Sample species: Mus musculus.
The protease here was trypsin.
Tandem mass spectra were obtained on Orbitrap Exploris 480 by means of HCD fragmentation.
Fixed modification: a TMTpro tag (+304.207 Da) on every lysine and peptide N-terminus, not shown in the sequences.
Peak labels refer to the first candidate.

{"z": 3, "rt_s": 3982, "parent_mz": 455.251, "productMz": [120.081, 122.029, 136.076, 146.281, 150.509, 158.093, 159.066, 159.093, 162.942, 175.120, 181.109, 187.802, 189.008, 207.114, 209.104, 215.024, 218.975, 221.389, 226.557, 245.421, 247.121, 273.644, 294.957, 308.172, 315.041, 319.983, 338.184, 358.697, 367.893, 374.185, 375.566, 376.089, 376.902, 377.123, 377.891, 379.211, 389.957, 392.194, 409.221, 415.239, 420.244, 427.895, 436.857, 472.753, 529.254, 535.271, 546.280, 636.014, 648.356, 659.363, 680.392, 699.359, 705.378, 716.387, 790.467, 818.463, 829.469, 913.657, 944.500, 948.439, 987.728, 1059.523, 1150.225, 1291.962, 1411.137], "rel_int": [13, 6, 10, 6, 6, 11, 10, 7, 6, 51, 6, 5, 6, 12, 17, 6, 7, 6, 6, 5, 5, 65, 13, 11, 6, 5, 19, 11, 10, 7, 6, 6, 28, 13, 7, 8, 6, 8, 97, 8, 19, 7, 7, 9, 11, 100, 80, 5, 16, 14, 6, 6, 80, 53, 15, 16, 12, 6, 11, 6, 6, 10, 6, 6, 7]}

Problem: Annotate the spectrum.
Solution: 136.076 -> imm. Y; 158.093 -> y1-17; 175.120 -> y1; 181.109 -> internal-HA-28; 209.104 -> internal-HA; 273.644 -> y4^2; 308.172 -> internal-GLH; 338.184 -> y2; 358.697 -> y6^2; 379.211 -> internal-GLHA; 392.194 -> y3-17; 409.221 -> y3; 415.239 -> y7^2; 420.244 -> b1; 472.753 -> y8^2; 529.254 -> y4-17; 535.271 -> b2; 546.280 -> y4; 648.356 -> b3; 659.363 -> y5; 699.359 -> y6-17; 705.378 -> b4; 716.387 -> y6; 790.467 -> a5; 818.463 -> b5; 829.469 -> y7; 944.500 -> y8

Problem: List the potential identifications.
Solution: DDLGLHAYR
Est. probability: 99%

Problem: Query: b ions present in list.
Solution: b1, b2, b3, b4 and b5.

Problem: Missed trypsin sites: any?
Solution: Missed sites: 0.

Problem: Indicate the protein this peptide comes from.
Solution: Protein sprouty homolog 2 (Spry2, Q9QXV8), residues 169 to 177.

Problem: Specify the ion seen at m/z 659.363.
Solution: That peak, m/z 659.363, is y5: the last 5 residues (LHAYR), charge 1+.